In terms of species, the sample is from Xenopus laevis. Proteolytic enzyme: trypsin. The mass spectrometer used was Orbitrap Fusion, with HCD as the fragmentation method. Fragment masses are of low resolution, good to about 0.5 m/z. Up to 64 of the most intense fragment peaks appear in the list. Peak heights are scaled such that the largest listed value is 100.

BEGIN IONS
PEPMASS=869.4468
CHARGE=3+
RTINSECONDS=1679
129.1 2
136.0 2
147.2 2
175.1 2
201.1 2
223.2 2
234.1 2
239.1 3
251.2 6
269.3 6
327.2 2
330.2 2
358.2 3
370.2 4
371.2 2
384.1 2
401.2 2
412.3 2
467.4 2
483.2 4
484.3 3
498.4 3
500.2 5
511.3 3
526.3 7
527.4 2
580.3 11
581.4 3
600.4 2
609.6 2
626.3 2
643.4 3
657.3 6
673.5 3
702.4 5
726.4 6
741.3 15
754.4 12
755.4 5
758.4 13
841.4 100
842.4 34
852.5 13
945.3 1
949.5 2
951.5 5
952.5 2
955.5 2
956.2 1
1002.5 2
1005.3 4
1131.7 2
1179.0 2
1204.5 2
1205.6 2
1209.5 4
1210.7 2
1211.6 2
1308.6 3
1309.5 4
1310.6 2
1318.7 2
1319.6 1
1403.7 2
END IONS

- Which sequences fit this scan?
  LHSVHQHYQSAGGPGVNGTVPLTHI [very high]

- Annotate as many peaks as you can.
  741.3 b_14-H2O++
580.3 y_5
269.3 y_2
951.5 y_9
702.4 b_6
370.2 y_3
483.2 y_4
581.4 y_5 13C
673.5 b_12++
1318.7 y_14
952.5 y_9 13C
136.0 Y immonium
1002.5 b_8
1319.6 y_14 13C

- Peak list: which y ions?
  y2, y3, y4, y5, y9 and y14.

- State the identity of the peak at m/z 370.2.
  mz=370.2; ion=y_3; description=the last 3 residues (THI), charge 1+

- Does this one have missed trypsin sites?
  No, none.